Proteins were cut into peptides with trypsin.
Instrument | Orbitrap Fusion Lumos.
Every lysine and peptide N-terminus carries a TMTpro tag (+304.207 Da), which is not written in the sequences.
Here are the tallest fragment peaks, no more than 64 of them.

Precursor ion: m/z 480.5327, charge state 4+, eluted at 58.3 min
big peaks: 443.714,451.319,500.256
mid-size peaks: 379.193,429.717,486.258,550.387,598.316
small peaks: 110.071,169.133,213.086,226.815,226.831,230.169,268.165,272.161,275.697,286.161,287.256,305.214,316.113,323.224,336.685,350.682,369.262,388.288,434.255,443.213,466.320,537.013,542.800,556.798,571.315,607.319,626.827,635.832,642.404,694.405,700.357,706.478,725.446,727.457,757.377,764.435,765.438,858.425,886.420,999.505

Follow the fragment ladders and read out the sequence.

Precursor record: m/z 480.5327 | charge 4+ | neutral mass 1918.102 Da.

Starting from water plus a proton (19.018), the y series reads from the C-terminus:
y1 451.319: +432.301 = K(+304.21)
y2 550.387: +99.068 = V
y? 706.478: +156.091 = perhaps R, or G + V (order unknown)
End of the y ladder to MH+: 1212.63 = an unassigned stretch

We read the b series from the N-terminus, starting from a proton (1.007):
b1 434.255: +433.248 = E with the terminal +304.21
b2 571.315: +137.060 = H
b3 700.357: +129.042 = E
b4 757.377: +57.020 = G
b5 886.420: +129.043 = E
b6 999.505: +113.085 = L/I

The complement of y 706.478 lies 214.13 from b 999.505: perhaps L/I + T (order unknown)

These steps get as far as EHEGEL(214.13 Da)(156.091 Da)VK, leaving the gaps open. L = Leu or Ile.

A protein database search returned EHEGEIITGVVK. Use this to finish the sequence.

214.13 = IT (calculated 214.132)
156.091 = GV (calculated 156.090)
Its calculated mass is 1918.102 Da, and the precursor gives 1918.102.

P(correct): 99%
Identified fragments: 110.071 [Imm-H], 272.161 [internal ITG], 275.697 [y2 2+], 286.161 [b2 2+], 305.214 [intact tag], 316.113 [internal EGE], 350.682 [b3 2+], 379.193 [b4 2+], 434.255 [b1], 443.714 [b5 2+], 451.319 [y1], 500.256 [b6 2+], 550.387 [y2], 556.798 [b7 2+], 571.315 [b2], 598.316 [b8-H2O 2+], 607.319 [b8 2+], 626.827 [b9-H2O 2+], 635.832 [b9 2+], 700.357 [b3], 706.478 [y4], 757.377 [b4], 858.425 [a5], 886.420 [b5], 999.505 [b6]